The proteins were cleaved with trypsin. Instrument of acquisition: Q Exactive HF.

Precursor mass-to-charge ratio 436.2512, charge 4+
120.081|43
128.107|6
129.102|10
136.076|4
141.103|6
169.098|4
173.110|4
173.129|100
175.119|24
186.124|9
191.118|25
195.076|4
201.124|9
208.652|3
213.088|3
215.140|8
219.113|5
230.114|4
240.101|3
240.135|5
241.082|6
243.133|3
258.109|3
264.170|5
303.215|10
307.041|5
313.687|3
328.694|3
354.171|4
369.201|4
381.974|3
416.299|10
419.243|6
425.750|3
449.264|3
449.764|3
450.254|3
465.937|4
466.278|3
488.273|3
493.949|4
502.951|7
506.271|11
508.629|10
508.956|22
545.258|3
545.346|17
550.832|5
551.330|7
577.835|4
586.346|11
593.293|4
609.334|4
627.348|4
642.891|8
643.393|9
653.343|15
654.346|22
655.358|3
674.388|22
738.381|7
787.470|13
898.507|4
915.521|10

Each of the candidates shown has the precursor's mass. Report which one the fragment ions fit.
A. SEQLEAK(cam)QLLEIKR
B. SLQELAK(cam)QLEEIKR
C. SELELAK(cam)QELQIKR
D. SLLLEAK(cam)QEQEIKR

B

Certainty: fairly high
Matched peaks:
- 173.129: a2+
- 175.119: y1+
- 201.124: b2+
- 208.652: y3++
- 215.140: internal EL-CO
- 230.114: internal QE-CO
- 243.133: internal EL
- 258.109: internal QE
- 264.170: y4-H2O++
- 303.215: y2+
- 328.694: y5-H2O++
- 416.299: y3+
- 449.264: y7-H2O++
- 545.346: y4+
- 550.832: y8++
- 551.330: y8++ 13C
- 577.835: y9-NH3++
- 586.346: y9++
- 642.891: y10++
- 643.393: y10++ 13C
- 674.388: y5+
- 787.470: y6+
- 898.507: y7-NH3+
- 915.521: y7+